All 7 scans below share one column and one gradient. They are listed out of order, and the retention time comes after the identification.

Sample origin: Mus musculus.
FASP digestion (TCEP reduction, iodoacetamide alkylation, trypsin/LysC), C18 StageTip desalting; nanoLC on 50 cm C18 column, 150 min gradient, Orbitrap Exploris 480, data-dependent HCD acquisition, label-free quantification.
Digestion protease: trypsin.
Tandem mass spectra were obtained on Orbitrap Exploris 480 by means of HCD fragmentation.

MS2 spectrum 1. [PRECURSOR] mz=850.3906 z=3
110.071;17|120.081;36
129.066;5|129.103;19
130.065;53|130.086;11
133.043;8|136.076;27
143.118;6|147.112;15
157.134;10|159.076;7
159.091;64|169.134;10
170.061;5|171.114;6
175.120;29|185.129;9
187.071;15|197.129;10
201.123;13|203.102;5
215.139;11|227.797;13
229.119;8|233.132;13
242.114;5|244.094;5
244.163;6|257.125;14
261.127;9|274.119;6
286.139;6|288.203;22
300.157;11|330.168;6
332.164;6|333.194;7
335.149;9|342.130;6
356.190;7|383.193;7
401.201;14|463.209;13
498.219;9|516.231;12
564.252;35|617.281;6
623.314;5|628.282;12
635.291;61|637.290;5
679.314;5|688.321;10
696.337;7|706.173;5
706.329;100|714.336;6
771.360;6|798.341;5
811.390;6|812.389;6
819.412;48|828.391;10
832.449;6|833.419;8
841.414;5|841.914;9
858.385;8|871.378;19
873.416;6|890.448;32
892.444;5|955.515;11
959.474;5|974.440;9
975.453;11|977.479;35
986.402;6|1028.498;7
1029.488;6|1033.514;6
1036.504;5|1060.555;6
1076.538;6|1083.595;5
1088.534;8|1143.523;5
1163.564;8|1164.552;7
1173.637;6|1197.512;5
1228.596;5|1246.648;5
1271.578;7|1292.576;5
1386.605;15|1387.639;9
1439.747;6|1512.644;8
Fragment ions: [(133.043, "C(cam) immonium"), (143.118, "internal-GL-CO"), (157.134, "internal-AI-CO"), (159.076, "a2"), (159.091, "W immonium"), (171.114, "internal-GL"), (175.120, "y1"), (185.129, "internal-AI"), (187.071, "b2"), (197.129, "internal-LT-H2O"), (201.123, "internal-LD-CO"), (215.139, "internal-LT"), (229.119, "internal-LD"), (244.094, "internal-DQ"), (274.119, "y4-NH3^2"), (286.139, "internal-GLD"), (300.157, "b3"), (330.168, "internal-LTD"), (335.149, "y2"), (383.193, "b4-H2O"), (401.201, "b4"), (463.209, "y3"), (498.219, "b5-H2O"), (516.231, "b5"), (564.252, "y4"), (617.281, "y5-H2O"), (635.291, "y5"), (688.321, "y6-H2O"), (706.329, "y6"), (714.336, "b7"), (771.360, "b8"), (819.412, "y7"), (858.385, "b9"), (873.416, "y8-NH3"), (890.448, "y8"), (959.474, "y9-H2O"), (977.479, "y9"), (1028.498, "b11"), (1143.523, "b12"), (1163.564, "y10"), (1271.578, "b13"), (1386.605, "b14")]
Assignment: GELTDPTGSGLDQDWSAIAATQC[+57.0215]R
ID confidence: confident, 99%
Recorded at 113.3 min

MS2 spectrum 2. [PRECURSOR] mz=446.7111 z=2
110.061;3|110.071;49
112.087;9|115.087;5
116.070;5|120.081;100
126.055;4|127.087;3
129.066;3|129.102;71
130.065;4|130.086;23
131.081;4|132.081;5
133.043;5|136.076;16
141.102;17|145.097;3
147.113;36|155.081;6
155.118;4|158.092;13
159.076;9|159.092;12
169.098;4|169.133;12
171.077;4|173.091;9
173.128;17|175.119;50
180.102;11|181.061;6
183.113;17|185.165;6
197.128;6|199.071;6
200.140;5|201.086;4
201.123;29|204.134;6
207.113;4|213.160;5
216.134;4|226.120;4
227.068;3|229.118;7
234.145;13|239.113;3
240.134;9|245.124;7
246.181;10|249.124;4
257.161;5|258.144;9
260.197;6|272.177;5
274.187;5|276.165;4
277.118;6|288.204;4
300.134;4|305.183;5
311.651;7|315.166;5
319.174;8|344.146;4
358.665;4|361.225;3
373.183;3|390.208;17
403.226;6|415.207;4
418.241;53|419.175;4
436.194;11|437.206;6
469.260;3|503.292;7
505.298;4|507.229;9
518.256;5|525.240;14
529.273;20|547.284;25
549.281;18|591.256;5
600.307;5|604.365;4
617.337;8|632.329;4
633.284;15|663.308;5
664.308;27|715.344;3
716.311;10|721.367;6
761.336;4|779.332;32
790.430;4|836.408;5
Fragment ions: [(112.087, "R-NH3 immonium"), (133.043, "C(cam) immonium"), (158.092, "y1-NH3"), (175.119, "y1"), (201.123, "a2"), (229.118, "b2"), (276.165, "y2"), (344.146, "b3"), (419.175, "y3-NH3"), (436.194, "y3"), (549.281, "y4"), (664.308, "y5"), (779.332, "y6")]
Assignment: LDDLC[+57.0215]TR
ID confidence: confident, 98%
Recorded at 50.8 min

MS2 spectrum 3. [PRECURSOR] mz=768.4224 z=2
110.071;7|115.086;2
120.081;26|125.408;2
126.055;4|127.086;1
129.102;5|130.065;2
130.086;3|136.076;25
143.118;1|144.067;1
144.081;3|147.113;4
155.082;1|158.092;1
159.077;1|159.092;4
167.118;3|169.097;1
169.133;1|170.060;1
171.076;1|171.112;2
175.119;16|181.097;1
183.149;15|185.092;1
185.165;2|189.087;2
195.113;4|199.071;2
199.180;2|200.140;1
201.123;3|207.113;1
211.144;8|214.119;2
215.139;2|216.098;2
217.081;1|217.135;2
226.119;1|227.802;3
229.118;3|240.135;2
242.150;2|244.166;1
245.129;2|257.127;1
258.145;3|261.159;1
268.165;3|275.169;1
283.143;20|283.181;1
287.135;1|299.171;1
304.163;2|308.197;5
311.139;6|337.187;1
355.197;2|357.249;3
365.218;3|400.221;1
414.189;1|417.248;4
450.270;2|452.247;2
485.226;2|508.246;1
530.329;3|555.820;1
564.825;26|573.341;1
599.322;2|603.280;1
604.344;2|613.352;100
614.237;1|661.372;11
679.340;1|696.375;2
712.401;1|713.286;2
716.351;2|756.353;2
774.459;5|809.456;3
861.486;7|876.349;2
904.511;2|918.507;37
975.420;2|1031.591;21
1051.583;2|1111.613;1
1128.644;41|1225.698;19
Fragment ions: [(120.081, "F immonium"), (136.076, "Y immonium"), (143.118, "internal-LG-CO"), (158.092, "y1-NH3"), (167.118, "internal-PP-CO"), (171.112, "internal-LG"), (175.119, "y1"), (183.149, "internal-PL-CO"), (195.113, "internal-PP"), (201.123, "internal-SI"), (211.144, "internal-PL"), (217.135, "internal-FP-CO"), (240.135, "internal-LGS-H2O"), (245.129, "internal-FP"), (258.145, "internal-LGS"), (268.165, "internal-PLG"), (283.143, "a2"), (287.135, "y2-NH3"), (304.163, "y2"), (308.197, "internal-PPL"), (311.139, "b2"), (355.197, "internal-PLGS"), (365.218, "internal-PPLG"), (400.221, "y3-NH3"), (417.248, "y3"), (452.247, "internal-PPLGS"), (530.329, "y4"), (555.820, "y10-H2O^2"), (564.825, "y10^2"), (599.322, "internal-PLGSIM"), (604.344, "y11-H2O^2"), (613.352, "y11^2"), (661.372, "y5"), (774.459, "y6"), (861.486, "y7"), (918.507, "y8"), (1031.591, "y9"), (1111.613, "y10-NH3"), (1128.644, "y10"), (1225.698, "y11")]
Assignment: YFPPLGSIMILER
ID confidence: fairly confident, 90%
Recorded at 128.5 min

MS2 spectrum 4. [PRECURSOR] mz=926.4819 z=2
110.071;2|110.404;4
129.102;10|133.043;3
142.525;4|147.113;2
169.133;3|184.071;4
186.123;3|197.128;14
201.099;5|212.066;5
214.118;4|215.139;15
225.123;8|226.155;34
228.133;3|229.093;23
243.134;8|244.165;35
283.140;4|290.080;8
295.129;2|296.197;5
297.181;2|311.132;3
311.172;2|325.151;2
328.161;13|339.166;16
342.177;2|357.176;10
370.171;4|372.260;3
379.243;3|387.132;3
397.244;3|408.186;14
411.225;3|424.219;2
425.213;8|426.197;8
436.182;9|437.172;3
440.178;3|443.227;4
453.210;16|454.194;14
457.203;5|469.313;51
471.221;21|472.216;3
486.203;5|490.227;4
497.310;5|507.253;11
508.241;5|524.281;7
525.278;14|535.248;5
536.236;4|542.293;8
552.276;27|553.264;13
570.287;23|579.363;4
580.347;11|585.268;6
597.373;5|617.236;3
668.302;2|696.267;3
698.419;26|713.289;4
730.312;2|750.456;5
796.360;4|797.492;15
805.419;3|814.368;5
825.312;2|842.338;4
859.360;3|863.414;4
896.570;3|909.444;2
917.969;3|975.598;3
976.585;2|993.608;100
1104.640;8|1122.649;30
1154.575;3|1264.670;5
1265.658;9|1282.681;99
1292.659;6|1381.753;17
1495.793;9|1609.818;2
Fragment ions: [(129.102, "y1-H2O"), (133.043, "C(cam) immonium"), (147.113, "y1"), (169.133, "internal-PV-CO"), (186.123, "internal-NV-CO"), (197.128, "internal-PV"), (201.099, "internal-NN-CO"), (214.118, "internal-NV"), (215.139, "a2"), (225.123, "b2-H2O"), (226.155, "y2-H2O"), (228.133, "internal-LN"), (229.093, "internal-NN"), (243.134, "b2"), (244.165, "y2"), (290.080, "internal-C[+57.0215]E"), (296.197, "internal-PVV"), (328.161, "internal-NNV"), (339.166, "b3-H2O"), (342.177, "internal-LNN"), (357.176, "b3"), (372.260, "y3"), (387.132, "internal-C[+57.0215]EP"), (397.244, "internal-PVVT"), (443.227, "a4"), (453.210, "b4-H2O"), (454.194, "b4-NH3"), (469.313, "y4"), (471.221, "b4"), (486.203, "internal-VC[+57.0215]EP"), (497.310, "y9^2"), (542.293, "a5"), (552.276, "b5-H2O"), (553.264, "b5-NH3"), (570.287, "b5"), (580.347, "y5-NH3"), (597.373, "y5"), (698.419, "y6"), (713.289, "b6-NH3"), (730.312, "b6"), (797.492, "y7"), (805.419, "y14^2"), (842.338, "b7-NH3"), (859.360, "b7"), (917.969, "parent-NH3^2"), (975.598, "y9-H2O"), (976.585, "y9-NH3"), (993.608, "y9"), (1104.640, "y10-H2O"), (1122.649, "y10"), (1264.670, "y11-H2O"), (1265.658, "y11-NH3"), (1282.681, "y11"), (1381.753, "y12"), (1495.793, "y13")]
Assignment: ELNNVC[+57.0215]EPVVTQPKPK
ID confidence: confident, 99%
Recorded at 66.8 min

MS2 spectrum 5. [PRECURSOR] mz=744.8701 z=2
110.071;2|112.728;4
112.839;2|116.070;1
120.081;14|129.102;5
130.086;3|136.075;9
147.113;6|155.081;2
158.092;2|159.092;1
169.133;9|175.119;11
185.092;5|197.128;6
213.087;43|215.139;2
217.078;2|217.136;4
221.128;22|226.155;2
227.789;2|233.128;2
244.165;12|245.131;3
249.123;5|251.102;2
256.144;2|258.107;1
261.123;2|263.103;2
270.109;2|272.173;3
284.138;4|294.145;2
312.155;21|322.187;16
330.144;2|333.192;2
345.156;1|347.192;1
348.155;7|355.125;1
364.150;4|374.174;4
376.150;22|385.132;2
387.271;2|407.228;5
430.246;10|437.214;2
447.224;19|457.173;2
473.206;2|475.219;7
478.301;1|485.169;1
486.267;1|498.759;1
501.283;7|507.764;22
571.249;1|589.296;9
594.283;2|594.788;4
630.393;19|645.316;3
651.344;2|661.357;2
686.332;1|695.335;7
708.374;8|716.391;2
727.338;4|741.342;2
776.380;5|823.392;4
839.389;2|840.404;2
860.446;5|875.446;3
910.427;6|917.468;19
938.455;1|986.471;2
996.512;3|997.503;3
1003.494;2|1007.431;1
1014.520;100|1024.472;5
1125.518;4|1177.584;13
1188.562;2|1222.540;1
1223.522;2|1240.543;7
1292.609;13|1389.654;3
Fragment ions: [(136.075, "Y immonium"), (155.081, "internal-PG"), (158.092, "y1-NH3"), (169.133, "a2"), (175.119, "y1"), (185.092, "internal-PD-CO"), (197.128, "b2"), (213.087, "internal-PD"), (233.128, "internal-YP-CO"), (261.123, "internal-YP"), (270.109, "internal-PGD"), (294.145, "b3-H2O"), (312.155, "b3"), (376.150, "internal-PDY"), (385.132, "internal-PGDD"), (387.271, "y3"), (447.224, "a4"), (473.206, "internal-PDYP"), (475.219, "b4"), (498.759, "y10-H2O^2"), (507.764, "y10^2"), (589.296, "y11^2"), (630.393, "y6"), (686.332, "y13-H2O^2"), (695.335, "y13^2"), (860.446, "y8"), (917.468, "y9"), (996.512, "y10-H2O"), (997.503, "y10-NH3"), (1014.520, "y10"), (1177.584, "y11"), (1292.609, "y12"), (1389.654, "y13")]
Assignment: VPDYPGDDGSVLVR
ID confidence: confident, 99%
Another precursor seems to contribute: TFDTNSDGTIDFR, charge 2, m/z 744.83; its peaks: b2 249.123, y2 322.187, b3 364.150, y3 437.214, y5 651.344, y7 823.392, y8 910.427, y9 1024.472, y10 1125.518, y11 1240.543
Recorded at 86.5 min

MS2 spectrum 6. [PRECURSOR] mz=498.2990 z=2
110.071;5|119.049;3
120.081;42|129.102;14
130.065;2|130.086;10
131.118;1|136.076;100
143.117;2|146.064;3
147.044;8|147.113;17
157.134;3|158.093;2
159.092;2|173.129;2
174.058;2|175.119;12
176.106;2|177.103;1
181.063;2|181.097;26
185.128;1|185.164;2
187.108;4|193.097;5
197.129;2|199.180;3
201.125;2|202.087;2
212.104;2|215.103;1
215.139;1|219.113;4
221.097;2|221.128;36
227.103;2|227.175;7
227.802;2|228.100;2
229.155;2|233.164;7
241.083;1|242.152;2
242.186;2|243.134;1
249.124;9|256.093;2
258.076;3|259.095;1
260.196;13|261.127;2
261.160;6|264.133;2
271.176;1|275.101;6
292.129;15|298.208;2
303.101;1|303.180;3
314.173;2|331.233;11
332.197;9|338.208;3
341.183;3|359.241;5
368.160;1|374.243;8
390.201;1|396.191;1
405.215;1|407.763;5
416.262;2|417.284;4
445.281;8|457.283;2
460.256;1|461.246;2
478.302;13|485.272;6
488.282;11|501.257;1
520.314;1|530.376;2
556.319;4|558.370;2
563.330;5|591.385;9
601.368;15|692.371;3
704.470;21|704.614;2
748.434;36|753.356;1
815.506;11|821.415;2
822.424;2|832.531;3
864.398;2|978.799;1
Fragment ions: [(120.081, "F immonium"), (129.102, "y1-H2O"), (130.086, "y1-NH3"), (136.076, "Y immonium"), (147.113, "y1"), (157.134, "internal-AL-CO"), (185.128, "internal-AL"), (199.180, "internal-LL-CO"), (219.113, "internal-FA"), (227.175, "internal-LL"), (233.164, "internal-LF-CO"), (242.152, "internal-QL"), (242.186, "y2-H2O"), (260.196, "y2"), (261.160, "internal-LF"), (264.133, "a2"), (275.101, "b2-NH3"), (292.129, "b2"), (331.233, "y3"), (332.197, "internal-LFA"), (374.243, "internal-LLF"), (405.215, "b3"), (445.281, "internal-LLFA"), (478.302, "y4"), (591.385, "y5"), (704.470, "y6"), (815.506, "y7-NH3"), (832.531, "y7")]
Assignment: YQLLFALK
ID confidence: confident, 99%
Recorded at 114.7 min

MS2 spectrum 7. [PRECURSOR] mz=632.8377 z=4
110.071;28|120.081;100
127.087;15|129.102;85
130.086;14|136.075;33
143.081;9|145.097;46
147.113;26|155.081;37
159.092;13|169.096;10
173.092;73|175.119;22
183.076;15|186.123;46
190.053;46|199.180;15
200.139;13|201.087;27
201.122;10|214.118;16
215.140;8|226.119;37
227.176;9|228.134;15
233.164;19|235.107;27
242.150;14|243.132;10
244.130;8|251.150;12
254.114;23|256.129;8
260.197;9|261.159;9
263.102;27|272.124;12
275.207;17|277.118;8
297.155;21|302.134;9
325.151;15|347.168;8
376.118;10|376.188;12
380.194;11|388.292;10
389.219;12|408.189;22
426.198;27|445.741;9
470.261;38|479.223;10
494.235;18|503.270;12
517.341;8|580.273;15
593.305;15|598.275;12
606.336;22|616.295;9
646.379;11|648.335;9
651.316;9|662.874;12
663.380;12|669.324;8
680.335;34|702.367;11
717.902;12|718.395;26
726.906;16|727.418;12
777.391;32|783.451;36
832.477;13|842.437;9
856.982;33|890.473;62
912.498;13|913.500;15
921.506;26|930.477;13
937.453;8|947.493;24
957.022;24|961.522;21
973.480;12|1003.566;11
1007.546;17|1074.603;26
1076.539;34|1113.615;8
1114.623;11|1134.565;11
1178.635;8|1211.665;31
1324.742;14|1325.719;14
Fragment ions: [(110.071, "H immonium"), (120.081, "F immonium"), (129.102, "y1-H2O"), (130.086, "y1-NH3"), (143.081, "internal-AA"), (147.113, "y1"), (173.092, "a2"), (183.076, "b2-H2O"), (201.087, "b2"), (214.118, "internal-AAA"), (215.140, "internal-LE-CO"), (233.164, "internal-FL-CO"), (242.150, "internal-LQ"), (243.132, "internal-LE"), (244.130, "a3"), (251.150, "internal-LH"), (254.114, "b3-H2O"), (261.159, "internal-FL"), (272.124, "b3"), (275.207, "y2"), (277.118, "internal-EF"), (302.134, "internal-TAE"), (325.151, "b4-H2O"), (380.194, "internal-HLE"), (388.292, "y3"), (389.219, "internal-FLQ"), (426.198, "b5-H2O"), (517.341, "y4"), (598.275, "b7-H2O"), (606.336, "y10^2"), (616.295, "b7"), (646.379, "y5"), (662.874, "y11^2"), (663.380, "y11^2 isotope"), (669.324, "b8-H2O"), (717.902, "y12-H2O^2"), (718.395, "y12-NH3^2"), (726.906, "y12^2"), (783.451, "y13^2"), (832.477, "y7"), (856.982, "y14^2"), (912.498, "y15-H2O^2"), (921.506, "y15^2"), (957.022, "y16^2"), (961.522, "y8"), (1007.546, "y17^2"), (1074.603, "y9"), (1076.539, "b11"), (1211.665, "y10"), (1324.742, "y11")]
Assignment: EAAATATAEFLQLHLESVEELKK
ID confidence: confident, 99%
Recorded at 118.5 min